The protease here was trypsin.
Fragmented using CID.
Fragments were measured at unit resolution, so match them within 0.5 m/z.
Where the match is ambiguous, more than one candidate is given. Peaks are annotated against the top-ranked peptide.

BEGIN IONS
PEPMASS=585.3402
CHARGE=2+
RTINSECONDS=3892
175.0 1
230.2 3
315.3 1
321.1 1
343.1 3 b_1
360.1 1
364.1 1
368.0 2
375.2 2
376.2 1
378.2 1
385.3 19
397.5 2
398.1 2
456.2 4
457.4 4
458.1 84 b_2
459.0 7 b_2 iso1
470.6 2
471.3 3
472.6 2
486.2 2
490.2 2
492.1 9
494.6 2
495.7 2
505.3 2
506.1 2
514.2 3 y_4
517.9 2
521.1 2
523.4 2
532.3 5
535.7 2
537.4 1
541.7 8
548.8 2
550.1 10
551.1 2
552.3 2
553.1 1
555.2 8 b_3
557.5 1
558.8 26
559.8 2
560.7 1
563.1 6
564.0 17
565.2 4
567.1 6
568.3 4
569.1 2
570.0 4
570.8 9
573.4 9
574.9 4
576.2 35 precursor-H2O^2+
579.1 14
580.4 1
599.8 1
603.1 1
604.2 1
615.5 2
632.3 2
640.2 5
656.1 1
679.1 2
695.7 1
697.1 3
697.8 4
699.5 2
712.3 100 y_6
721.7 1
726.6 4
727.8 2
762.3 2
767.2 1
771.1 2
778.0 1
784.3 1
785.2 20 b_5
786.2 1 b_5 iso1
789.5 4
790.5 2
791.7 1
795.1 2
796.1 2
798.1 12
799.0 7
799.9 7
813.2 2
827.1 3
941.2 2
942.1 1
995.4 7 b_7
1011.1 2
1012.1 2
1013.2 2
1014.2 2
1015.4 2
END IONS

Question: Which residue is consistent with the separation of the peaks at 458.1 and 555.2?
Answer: The residue mass of proline (P) is 97.1, which matches the gap of 97.1.

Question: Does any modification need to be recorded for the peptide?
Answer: Yes, as follows: a TMT 6/10/11-plex tag on the N-terminus.

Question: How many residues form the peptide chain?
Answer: 8 residues.

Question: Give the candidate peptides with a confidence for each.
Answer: (tmt)-LDPTEPIR (confidence 98%)

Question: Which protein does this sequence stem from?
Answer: Polypeptide N-acetylgalactosaminyltransferase 14 (Galnt14, Q8BVG5), residues 269 to 276.